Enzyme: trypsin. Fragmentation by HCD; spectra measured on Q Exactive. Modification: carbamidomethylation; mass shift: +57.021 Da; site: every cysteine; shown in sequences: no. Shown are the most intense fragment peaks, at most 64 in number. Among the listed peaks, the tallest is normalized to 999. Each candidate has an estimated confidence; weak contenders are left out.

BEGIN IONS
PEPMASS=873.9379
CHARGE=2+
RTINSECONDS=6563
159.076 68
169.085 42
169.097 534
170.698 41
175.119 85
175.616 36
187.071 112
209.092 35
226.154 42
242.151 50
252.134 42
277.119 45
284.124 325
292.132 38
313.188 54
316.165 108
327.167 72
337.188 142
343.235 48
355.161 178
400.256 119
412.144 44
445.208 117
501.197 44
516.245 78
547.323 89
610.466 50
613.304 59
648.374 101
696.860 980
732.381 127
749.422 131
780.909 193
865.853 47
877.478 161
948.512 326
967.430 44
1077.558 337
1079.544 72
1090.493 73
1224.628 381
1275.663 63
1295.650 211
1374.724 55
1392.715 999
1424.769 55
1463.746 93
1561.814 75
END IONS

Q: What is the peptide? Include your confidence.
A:
- GEPAPAFEAQTTFGPVK - secure

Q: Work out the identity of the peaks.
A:
| m/z | ion |
|---|---|
| 343.235 | y3 |
| 400.256 | y4 |
| 547.323 | y5 |
| 648.374 | y6 |
| 749.422 | y7 |
| 877.478 | y8 |
| 948.512 | y9 |
| 1077.558 | y10 |
| 1224.628 | y11 |
| 1295.650 | y12 |
| 1392.715 | y13 |
| 696.860 | y13²⁺ |
| 1463.746 | y14 |
| 732.381 | y14²⁺ |
| 780.909 | y15²⁺ |
| 187.071 | b2 |
| 284.124 | b3 |
| 355.161 | b4 |
| 1374.724 | y13-H2O |
| 159.076 | a2 |
| 327.167 | a4 |
| 169.097 | internal-PA |
| 277.119 | internal-FE |
| 316.165 | internal-PAF |
| 337.188 | internal-PAPA |
| 445.208 | internal-PAFE |
| 516.245 | internal-PAFEA |